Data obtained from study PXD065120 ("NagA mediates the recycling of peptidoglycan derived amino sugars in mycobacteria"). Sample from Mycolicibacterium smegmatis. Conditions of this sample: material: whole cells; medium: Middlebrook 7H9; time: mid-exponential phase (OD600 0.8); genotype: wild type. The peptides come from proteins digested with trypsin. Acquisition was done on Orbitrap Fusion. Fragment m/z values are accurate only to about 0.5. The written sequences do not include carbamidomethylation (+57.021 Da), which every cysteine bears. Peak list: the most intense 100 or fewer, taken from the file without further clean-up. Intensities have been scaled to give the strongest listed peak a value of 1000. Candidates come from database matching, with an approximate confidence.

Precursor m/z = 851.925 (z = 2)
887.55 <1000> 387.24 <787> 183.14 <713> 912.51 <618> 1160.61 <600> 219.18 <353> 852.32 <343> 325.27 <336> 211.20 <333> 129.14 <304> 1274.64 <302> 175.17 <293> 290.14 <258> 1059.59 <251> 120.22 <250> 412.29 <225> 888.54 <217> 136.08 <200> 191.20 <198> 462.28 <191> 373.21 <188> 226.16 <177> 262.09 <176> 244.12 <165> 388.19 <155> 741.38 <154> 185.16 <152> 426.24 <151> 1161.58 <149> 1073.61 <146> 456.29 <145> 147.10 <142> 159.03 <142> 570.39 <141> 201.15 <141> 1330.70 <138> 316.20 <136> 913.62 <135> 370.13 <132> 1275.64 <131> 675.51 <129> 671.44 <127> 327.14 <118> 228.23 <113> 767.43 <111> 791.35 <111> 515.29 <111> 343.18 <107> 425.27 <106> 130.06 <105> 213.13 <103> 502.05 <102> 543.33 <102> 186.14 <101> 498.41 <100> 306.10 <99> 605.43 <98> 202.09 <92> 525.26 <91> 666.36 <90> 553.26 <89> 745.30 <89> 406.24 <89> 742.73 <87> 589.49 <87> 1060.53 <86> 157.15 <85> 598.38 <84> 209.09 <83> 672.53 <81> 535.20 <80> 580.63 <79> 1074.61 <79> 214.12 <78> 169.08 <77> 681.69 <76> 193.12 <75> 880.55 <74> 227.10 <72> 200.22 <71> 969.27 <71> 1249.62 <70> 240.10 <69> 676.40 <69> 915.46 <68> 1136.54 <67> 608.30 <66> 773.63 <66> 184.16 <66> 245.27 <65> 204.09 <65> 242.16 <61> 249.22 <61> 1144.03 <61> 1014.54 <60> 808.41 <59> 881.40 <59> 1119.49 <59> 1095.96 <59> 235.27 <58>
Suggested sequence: FAPINSWPDNVSLDK
Certainty: 99%
PTMs: none
Molecular formula: C78H115N19O24
Intensity explained: 31%
Cleavages seen: 10 of 14
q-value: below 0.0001
Taxon: Mycolicibacterium smegmatis
Precursor neutral mass: 1701.835 Da
Stretches of unproven order: F1-A2, P8-D9, N10-V11, S12-L13
Fragment assignments:
147.10  y1
262.09  y2
462.28  y4
675.51  y6
887.55  y8
1073.61  y9
1160.61  y10
1274.64  y11
219.18  b2
316.20  b3
543.33  b5
129.14  y1-18
201.15  b2-18
525.26  b5-18
191.20  a2
515.29  a5
159.03  Imm-W
676.40  y6 13C
888.54  y8 13C
1074.61  y9 13C
1161.58  y10 13C
1275.64  y11 13C